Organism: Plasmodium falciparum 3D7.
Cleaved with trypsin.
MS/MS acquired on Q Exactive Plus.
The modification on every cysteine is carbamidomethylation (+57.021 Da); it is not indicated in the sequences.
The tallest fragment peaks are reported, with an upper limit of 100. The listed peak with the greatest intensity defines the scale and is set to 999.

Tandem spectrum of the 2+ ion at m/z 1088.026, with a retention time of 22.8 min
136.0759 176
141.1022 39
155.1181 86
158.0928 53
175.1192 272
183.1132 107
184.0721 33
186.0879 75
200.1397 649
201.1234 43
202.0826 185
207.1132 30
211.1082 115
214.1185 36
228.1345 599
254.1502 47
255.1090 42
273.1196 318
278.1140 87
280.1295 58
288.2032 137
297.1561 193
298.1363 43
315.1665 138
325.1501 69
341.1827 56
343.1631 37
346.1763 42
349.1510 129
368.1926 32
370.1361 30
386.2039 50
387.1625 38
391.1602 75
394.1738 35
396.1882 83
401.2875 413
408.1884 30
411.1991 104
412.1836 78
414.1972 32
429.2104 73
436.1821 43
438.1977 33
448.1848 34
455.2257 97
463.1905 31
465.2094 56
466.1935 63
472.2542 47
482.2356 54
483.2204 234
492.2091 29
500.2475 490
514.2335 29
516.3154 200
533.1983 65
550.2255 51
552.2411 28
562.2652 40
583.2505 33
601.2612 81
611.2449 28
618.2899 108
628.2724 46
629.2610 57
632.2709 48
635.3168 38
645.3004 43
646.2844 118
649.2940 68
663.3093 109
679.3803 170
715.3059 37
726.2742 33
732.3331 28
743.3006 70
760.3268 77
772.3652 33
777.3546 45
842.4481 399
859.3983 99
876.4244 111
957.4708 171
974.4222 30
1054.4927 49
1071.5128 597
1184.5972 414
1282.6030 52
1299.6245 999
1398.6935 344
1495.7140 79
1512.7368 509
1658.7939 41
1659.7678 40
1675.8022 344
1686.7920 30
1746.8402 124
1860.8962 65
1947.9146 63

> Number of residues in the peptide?
Number of residues: 18.

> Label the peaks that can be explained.
136.0759 Imm-Y
158.0928 y1-17
175.1192 y1
183.1132 internal-LS-18
184.0721 internal-SN-18
186.0879 internal-NA
200.1397 a2
201.1234 internal-LS
202.0826 internal-SN
211.1082 b2-17
214.1185 internal-NV
228.1345 b2
255.1090 internal-SNA-18
273.1196 internal-SNA
278.1140 internal-YN
288.2032 y2
297.1561 b3-18
315.1665 b3
343.1631 internal-DIN
349.1510 internal-NAY
386.2039 internal-LSNA
401.2875 y3
411.1991 b4-18
412.1836 b4-17
429.2104 b4
436.1821 internal-SNAY
472.2542 a5
482.2356 b5-18
483.2204 b5-17
492.2091 internal-YNVD
500.2475 b5
516.3154 y4
635.3168 a6
645.3004 b6-18
646.2844 b6-17
663.3093 b6
679.3803 y5
760.3268 b7-17
777.3546 b7
842.4481 y6
859.3983 b8-17
876.4244 b8
957.4708 y7
974.4222 b9-17
1054.4927 y8-17
1071.5128 y8
1184.5972 y9
1282.6030 y10-17
1299.6245 y10
1398.6935 y11
1495.7140 y12-17
1512.7368 y12
1675.8022 y13
1746.8402 y14
1860.8962 y15
1947.9146 y16

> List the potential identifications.
NLSNAYNVDINDYYDLLR, very strong, 99%

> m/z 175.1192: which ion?
The ion at m/z 175.1192 is y1, corresponding to the last residue (R), charge 1+.

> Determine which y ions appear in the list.
y1, y2, y3, y4, y5, y6, y7, y8, y9, y10, y11, y12, y13, y14, y15 and y16.